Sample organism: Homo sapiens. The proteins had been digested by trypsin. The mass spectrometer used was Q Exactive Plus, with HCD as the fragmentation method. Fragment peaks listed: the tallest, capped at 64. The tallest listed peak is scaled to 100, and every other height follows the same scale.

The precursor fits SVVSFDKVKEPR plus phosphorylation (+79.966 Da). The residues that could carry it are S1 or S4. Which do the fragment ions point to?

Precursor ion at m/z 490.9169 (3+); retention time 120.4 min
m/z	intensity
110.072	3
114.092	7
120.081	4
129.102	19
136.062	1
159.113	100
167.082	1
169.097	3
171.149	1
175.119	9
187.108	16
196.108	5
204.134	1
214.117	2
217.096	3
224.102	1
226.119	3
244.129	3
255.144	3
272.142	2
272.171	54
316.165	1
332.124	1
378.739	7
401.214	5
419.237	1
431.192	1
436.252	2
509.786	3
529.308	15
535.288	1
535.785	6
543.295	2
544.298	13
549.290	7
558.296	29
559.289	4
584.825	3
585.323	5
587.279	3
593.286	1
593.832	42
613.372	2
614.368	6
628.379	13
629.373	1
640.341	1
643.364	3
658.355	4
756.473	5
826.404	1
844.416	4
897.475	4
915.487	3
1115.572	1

S4 bears the modification, and the peptide is SVVS[+79.9663]FDKVKEPR. Fits S4, not S1: b2 at 187.108 and y9(2+) at 593.286.

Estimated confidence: secure
Assigned peaks: y1 = 175.119, y2 = 272.171, y3 = 401.214, y4 = 529.308, y5 = 628.379, y6 = 756.473, y6(2+) = 378.739, y7(2+) = 436.252, y8(2+) = 509.786, y9(2+) = 593.286, b2 = 187.108, y2-NH3 = 255.144, y9-H3PO4(2+) = 544.298, y10-H3PO4(2+) = 593.832, y11-H3PO4(2+) = 643.364, b2-H2O = 169.097, a2 = 159.113, internal-DK = 244.129, immonium F = 120.081